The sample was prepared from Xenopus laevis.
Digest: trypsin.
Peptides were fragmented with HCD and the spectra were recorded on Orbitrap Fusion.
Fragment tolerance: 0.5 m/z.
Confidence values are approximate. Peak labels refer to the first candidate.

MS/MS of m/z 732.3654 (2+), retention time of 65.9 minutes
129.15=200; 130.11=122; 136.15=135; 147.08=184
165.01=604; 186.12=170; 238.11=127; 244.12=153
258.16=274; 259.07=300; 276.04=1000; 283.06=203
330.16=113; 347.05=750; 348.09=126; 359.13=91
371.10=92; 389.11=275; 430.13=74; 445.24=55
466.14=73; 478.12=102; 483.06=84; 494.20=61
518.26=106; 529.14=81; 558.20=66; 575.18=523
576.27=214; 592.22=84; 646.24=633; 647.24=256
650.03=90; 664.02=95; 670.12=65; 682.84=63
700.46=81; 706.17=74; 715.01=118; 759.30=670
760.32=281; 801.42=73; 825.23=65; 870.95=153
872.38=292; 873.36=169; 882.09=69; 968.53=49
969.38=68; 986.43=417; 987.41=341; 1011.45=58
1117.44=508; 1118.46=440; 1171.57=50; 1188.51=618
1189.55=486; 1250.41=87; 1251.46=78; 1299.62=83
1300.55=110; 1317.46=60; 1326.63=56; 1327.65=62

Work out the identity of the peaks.
147.08: y1
259.07: y2-17 or b2-17
276.04: y2
347.05: b3
371.10: y3-18 or y7-18^2
389.11: y3
478.12: b4
494.20: y9^2
518.26: y4
558.20: y5-17
575.18: y5
576.27: y5+i
592.22: b5
646.24: y6
647.24: y6+i
759.30: y7
760.32: y7+i
872.38: y8
873.36: y8+i
968.53: y9-18
969.38: y9-17
986.43: y9
1117.44: y10
1118.46: y10+i
1188.51: y11
1189.55: y11+i
1299.62: y12-17 or b12-18
1300.55: b12-17
1317.46: b12

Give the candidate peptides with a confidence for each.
{"M[Oxidation]QAMNILAGELEK": "99%"}

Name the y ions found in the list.
y1, y2, y3, y4, y5, y6, y7, y8, y9, y10 and y11.

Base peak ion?
It is y2 at m/z 276.04: the last 2 residues (EK), charge 1+.

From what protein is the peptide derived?
Death-associated protein-like 1.L (dapl1.L, A3KMT2), residues 62 to 74 (other genes whose proteins hold it: 1).